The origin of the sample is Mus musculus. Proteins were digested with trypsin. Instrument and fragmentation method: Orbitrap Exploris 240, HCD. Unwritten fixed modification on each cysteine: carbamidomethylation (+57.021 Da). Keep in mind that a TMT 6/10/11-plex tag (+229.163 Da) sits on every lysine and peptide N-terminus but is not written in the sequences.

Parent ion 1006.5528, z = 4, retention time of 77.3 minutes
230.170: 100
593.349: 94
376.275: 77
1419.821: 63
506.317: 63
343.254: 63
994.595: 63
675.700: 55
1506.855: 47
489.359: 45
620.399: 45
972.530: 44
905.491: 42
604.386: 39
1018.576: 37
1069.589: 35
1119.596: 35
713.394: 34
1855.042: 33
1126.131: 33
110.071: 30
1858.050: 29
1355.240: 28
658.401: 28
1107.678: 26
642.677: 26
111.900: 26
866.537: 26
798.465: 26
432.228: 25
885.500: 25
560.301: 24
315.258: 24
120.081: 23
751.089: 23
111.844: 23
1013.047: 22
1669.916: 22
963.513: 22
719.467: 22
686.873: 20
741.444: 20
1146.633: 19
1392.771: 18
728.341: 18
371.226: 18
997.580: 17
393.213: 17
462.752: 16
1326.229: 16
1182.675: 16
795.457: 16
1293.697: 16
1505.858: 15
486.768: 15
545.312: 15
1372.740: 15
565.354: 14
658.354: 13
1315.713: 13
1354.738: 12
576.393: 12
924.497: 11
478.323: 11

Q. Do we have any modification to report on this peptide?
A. No reportable modification.

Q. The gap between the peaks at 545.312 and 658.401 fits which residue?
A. The spacing comes out at 113.089. That corresponds to leucine or isoleucine (L/I), residue mass 113.084.

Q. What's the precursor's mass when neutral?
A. It is 4022.182 Da, since (m/z − 1.00728) × 4 gives that value.

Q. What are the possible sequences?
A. SDILHEAESEDLKVIIISAEGPVFSSGHDLK
Probability: 0.99

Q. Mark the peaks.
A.
- 110.071: immonium H
- 120.081: immonium F
- 230.170: whole tag
- 371.226: y4(2+)
- 376.275: y1
- 432.228: b2
- 462.752: b6(2+)
- 486.768: y7(2+)
- 489.359: y2
- 545.312: b3
- 560.301: y8(2+)
- 604.386: y3
- 642.677: b13(3+)
- 658.401: b4
- 675.700: b14(3+)
- 686.873: y11(2+)
- 713.394: b15(3+)
- 728.341: b11(2+)
- 741.444: y4
- 751.089: b16(3+)
- 795.457: b5
- 798.465: y5
- 885.500: y6
- 924.497: b6
- 963.513: b13(2+)
- 972.530: y7
- 1013.047: b14(2+)
- 1069.589: b15(2+)
- 1119.596: y8
- 1126.131: b16(2+)
- 1182.675: b17(2+)
- 1315.713: y10
- 1326.229: b20(2+)
- 1354.738: b21(2+)
- 1355.240: b21(2+) M+1
- 1372.740: y11
Likely interfering peptide: LYSPSQIGAFVLMK/2 at m/z 1006.59, with b2 506.317, b3 593.349, y3 620.399, y4 719.467, y5 866.537, b6 905.491, y7 994.595, b7 1018.576, y8 1107.678, b9 1146.633, b10 1293.697, b11 1392.771, y11 1419.821, b12 1505.858, y12 1506.855, y13 1669.916